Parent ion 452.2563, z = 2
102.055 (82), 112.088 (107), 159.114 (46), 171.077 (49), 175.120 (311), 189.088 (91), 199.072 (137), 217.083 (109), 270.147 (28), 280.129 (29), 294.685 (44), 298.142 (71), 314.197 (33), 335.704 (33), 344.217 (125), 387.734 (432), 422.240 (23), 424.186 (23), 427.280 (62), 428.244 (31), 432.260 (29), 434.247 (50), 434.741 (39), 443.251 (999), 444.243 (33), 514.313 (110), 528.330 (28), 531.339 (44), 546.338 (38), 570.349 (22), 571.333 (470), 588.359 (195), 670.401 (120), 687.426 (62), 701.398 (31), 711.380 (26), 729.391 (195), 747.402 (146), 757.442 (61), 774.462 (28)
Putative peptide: ESVGSLRR - secure
Mods: none | Elemental formula: C36H66N14O13 | Explained intensity: 87% | Cleavages seen: 5 of 7 | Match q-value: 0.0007 | Protein: Methionine synthase vitamin-B12 independent (DEACI_0215, A0A8S0VYC9) | Residues: 310-317 | Precursor neutral mass: 902.498 Da | Order not shown by the fragments: S5-R7
Annotation: 102.055 a1; 112.088 immonium R-NH3; 175.120 y1; 189.088 a2; 199.072 b2-H2O; 217.083 b2; 294.685 y5 2+; 298.142 b3-H2O; 314.197 y2-NH3; 335.704 y6-NH3 2+; 344.217 y6 2+; 387.734 y7 2+; 427.280 y3-NH3; 443.251 precursor-H2O 2+; 514.313 y4-NH3; 531.339 y4; 570.349 y5-H2O; 571.333 y5-NH3; 588.359 y5; 670.401 y6-NH3; 687.426 y6; 701.398 a7; 711.380 b7-H2O; 729.391 b7; 757.442 y7-NH3; 774.462 y7

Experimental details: Sample from Acididesulfobacillus acetoxydans. Sample conditions: strain: DSM 29876; material: cells; medium: anoxic basal medium with glycerol and yeast extract; time: mid-exponential phase; treatment: sulfate as electron acceptor (20 mM sulfate). Protease: trypsin. Instrument: Orbitrap Exploris 480, HCD.